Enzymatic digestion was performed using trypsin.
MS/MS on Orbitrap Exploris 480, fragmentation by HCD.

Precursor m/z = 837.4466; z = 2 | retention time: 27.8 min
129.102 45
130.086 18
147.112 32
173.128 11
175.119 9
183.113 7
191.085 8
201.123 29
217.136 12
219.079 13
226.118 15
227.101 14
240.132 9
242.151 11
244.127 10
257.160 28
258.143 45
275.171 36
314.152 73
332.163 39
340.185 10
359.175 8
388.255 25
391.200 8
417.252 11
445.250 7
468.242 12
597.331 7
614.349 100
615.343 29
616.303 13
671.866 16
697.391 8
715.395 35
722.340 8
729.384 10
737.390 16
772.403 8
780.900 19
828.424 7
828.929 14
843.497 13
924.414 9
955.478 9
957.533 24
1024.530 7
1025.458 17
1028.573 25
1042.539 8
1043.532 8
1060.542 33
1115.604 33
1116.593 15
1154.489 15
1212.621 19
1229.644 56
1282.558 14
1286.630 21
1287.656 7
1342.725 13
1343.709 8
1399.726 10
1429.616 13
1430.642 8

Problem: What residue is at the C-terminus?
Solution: K (lysine).

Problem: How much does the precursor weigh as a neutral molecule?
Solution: The value is 1672.879 Da, the product of (m/z − 1.00728) and 2.

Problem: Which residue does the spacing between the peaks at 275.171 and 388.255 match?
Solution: The gap equals 113.084 and corresponds to leucine or isoleucine (L/I), which has a residue mass of 113.084.

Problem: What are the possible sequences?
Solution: ISMLNSANKTPEIQK
ID confidence: confident

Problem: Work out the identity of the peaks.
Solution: {"y1": 147.11, "y2": 275.17, "y3": 388.26, "y5": 614.35, "y6": 715.40, "y7": 843.50, "y8": 957.53, "y9": 1028.57, "y10": 1115.60, "y11": 1229.64, "y12": 1342.73, "y12^2": 671.87, "y13^2": 737.39, "y14^2": 780.90, "b2": 201.12, "b3": 332.16, "b4": 445.25, "b10": 1060.54, "b12": 1286.63, "b13": 1399.73, "y1-H2O": 129.10, "y1-NH3": 130.09, "y2-H2O": 257.16, "y2-NH3": 258.14, "y6-H2O": 697.39, "y11-NH3": 1212.62, "b2-H2O": 183.11, "b3-H2O": 314.15, "b10-H2O": 1042.54, "a2": 173.13, "a4": 417.25, "parent-NH3^2": 828.93, "internal SM-CO": 191.09, "internal SM": 219.08, "internal PE": 227.10, "internal IQ": 242.15, "internal PEI": 340.19, "internal MLN": 359.18, "internal PEIQ": 468.24}
Probably mixed in: DKFQETSDEFEAAR, 2+, precursor 836.87. Ions: y1 175.12, b2 244.13, b3 391.20, y6 722.34, y10 1154.49, y11 1282.56, y12 1429.62